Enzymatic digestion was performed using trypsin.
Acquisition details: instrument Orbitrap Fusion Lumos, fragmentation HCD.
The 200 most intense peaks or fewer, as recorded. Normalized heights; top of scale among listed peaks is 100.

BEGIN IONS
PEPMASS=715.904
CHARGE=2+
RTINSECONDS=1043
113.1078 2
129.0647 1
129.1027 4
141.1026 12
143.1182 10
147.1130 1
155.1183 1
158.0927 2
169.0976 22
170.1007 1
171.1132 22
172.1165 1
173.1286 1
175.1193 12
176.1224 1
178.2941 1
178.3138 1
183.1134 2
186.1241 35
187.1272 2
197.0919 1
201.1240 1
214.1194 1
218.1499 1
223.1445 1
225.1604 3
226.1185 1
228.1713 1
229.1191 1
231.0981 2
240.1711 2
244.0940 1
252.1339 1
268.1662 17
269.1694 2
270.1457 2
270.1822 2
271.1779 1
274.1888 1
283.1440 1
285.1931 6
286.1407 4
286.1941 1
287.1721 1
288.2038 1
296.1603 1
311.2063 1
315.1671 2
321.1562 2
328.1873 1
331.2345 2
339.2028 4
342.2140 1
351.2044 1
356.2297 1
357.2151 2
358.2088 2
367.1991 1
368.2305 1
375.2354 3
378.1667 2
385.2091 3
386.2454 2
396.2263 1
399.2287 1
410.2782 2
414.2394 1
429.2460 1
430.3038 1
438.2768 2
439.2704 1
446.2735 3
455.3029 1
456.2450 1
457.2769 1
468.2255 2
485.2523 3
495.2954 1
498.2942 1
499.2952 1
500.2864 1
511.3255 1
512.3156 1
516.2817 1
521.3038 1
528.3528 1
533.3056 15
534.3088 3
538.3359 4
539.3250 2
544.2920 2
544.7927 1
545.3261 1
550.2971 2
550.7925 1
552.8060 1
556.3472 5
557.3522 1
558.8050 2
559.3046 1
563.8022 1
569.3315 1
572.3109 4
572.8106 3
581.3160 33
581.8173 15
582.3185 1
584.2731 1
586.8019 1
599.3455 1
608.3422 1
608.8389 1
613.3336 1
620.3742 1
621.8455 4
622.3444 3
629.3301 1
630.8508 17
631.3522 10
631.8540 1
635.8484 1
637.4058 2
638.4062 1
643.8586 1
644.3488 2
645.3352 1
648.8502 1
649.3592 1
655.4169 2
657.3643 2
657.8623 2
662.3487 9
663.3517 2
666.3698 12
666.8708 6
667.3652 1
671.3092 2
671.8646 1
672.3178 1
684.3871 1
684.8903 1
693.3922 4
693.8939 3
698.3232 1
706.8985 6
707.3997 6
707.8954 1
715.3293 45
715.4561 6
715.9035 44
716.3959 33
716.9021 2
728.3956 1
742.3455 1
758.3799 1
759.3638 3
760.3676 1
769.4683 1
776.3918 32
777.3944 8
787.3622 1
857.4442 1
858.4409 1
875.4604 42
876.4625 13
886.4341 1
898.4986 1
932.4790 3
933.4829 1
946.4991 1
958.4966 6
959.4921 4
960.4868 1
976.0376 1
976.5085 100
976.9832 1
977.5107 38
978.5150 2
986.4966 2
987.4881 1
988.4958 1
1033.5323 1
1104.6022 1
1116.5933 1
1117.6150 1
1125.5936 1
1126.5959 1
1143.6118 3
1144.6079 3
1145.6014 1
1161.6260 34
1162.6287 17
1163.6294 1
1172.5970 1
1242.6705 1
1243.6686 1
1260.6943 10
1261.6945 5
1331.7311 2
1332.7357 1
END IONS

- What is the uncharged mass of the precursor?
  Mass (neutral) 1429.793 Da, computed as (m/z − 1.00728) × 2.

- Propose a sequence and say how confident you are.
  VAVK[Carbamidomethyl]TVNESASLR
How sure: 90%
Alternatives: none

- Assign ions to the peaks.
  143.12: a2 | 158.09: y1-NH3 | 171.11: b2 | 172.12: b2 isotope | 173.13: TV-CO internal | 175.12: y1 | 176.12: y1 isotope | 183.11: TV-H2O internal | 186.12: VN-CO internal | 187.13: VN-CO internal isotope | 201.12: TV internal | 214.12: VN internal | 244.09: NE internal | 270.18: b3 | 271.18: y2-NH3 | 285.19: VK[Carbamidomethyl] internal | 286.19: VK[Carbamidomethyl] internal isotope | 287.17: K[Carbamidomethyl]T internal | 288.20: y2 | 315.17: TVN internal | 356.23: AVK[Carbamidomethyl] internal | 358.21: y3-NH3 | 375.24: y3 | 429.25: y4-NH3 | 438.28: b4-NH3 | 446.27: y4 | 455.30: b4 | 457.28: AVK[Carbamidomethyl]T internal | 500.29: K[Carbamidomethyl]TVN internal | 516.28: y5-NH3 | 528.35: a5 | 533.31: y5 | 534.31: y5 isotope | 538.34: b5-H2O | 539.33: b5-NH3 | 556.35: b5 | 557.35: b5 isotope | 572.31: b11++ | 572.81: b11++ isotope | 581.32: y10++ | 581.82: y10++ isotope | 582.32: y10++ 2nd isotope | 621.85: y11-H2O++ | 622.34: y11-H2O++ isotope | 630.85: y11++ | 631.35: y11++ isotope | 631.85: y11++ 2nd isotope | 637.41: b6-H2O | 638.41: b6-H2O isotope | 655.42: b6 | 657.36: y12-H2O++ | 657.86: y12-H2O++ isotope | 662.35: y6 | 663.35: y6 isotope | 666.37: y12++ | 666.87: y12++ isotope | 706.90: parent-H2O++ | 707.40: parent-H2O++ isotope | 707.90: parent-H2O++ 2nd isotope | 715.90: parent++ | 758.38: y7-H2O | 759.36: y7-NH3 | 760.37: y7-NH3 isotope | 776.39: y7 | 777.39: y7 isotope | 857.44: y8-H2O | 858.44: y8-NH3 | 875.46: y8 | 876.46: y8 isotope | 898.50: b8 | 958.50: y9-H2O | 959.49: y9-H2O isotope | 960.49: y9-H2O 2nd isotope | 976.51: y9 | 977.51: y9 isotope | 978.52: y9 2nd isotope | 1125.59: b11-H2O | 1126.60: b11-H2O isotope | 1143.61: b11 | 1144.61: y10-NH3 | 1145.60: y10-NH3 isotope | 1161.63: y10 | 1162.63: y10 isotope | 1163.63: y10 2nd isotope | 1243.67: y11-NH3 | 1260.69: y11 | 1261.69: y11 isotope | 1331.73: y12 | 1332.74: y12 isotope

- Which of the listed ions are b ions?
  b2, b3, b4, b5, b6, b8 and b11.

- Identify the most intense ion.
  Peak m/z 976.5085 -> y9: the last 9 residues (TVNESASLR), charge 1+.